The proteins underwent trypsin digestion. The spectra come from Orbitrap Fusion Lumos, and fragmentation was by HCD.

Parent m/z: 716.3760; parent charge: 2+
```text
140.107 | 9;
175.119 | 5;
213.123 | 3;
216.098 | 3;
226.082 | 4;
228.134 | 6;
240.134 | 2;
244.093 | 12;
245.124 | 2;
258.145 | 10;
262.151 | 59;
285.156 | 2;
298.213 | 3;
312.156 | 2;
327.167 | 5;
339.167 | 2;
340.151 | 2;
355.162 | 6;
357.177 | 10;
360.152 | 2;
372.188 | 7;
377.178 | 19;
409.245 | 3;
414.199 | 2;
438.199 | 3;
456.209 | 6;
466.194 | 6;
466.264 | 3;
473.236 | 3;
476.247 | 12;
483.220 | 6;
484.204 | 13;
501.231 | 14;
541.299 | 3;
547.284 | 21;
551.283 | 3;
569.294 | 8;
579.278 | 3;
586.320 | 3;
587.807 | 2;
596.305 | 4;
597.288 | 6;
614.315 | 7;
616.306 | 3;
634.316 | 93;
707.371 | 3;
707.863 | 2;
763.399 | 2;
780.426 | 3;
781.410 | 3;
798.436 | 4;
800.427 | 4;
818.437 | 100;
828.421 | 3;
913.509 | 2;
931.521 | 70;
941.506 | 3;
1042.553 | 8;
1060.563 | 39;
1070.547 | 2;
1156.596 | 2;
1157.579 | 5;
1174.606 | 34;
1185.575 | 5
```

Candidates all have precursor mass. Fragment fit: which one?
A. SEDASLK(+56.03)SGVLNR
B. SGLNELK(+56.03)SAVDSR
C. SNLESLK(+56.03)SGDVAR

Selected: B, SGLNELK(+56.03)SAVDSR.

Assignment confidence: 0.90
Fragment ions:
- 175.119: y1
- 216.098: internal NE-CO
- 226.082: internal NE-H2O
- 228.134: internal LN
- 240.134: b3-H2O
- 244.093: internal NE
- 245.124: y2-NH3
- 258.145: b3
- 262.151: y2
- 285.156: internal GLN
- 298.213: internal LK(+56.03)
- 339.167: internal LNE-H2O
- 355.162: b4-NH3
- 357.177: internal LNE
- 360.152: y3-NH3
- 372.188: b4
- 377.178: y3
- 414.199: internal GLNE
- 466.264: y8^2+
- 473.236: a5
- 476.247: y4
- 483.220: b5-H2O
- 484.204: b5-NH3
- 501.231: b5
- 541.299: internal NELK(+56.03)
- 547.284: y5
- 586.320: a6
- 587.807: y10^2+
- 596.305: b6-H2O
- 597.288: b6-NH3
- 614.315: b6
- 616.306: y6-H2O
- 634.316: y6
- 707.371: parent-H2O^2+
- 707.863: parent-NH3^2+
- 780.426: b7-H2O
- 781.410: b7-NH3
- 798.436: b7
- 800.427: y7-H2O
- 818.437: y7
- 913.509: y8-H2O
- 931.521: y8
- 1042.553: y9-H2O
- 1060.563: y9
- 1156.596: y10-H2O
- 1157.579: y10-NH3
- 1174.606: y10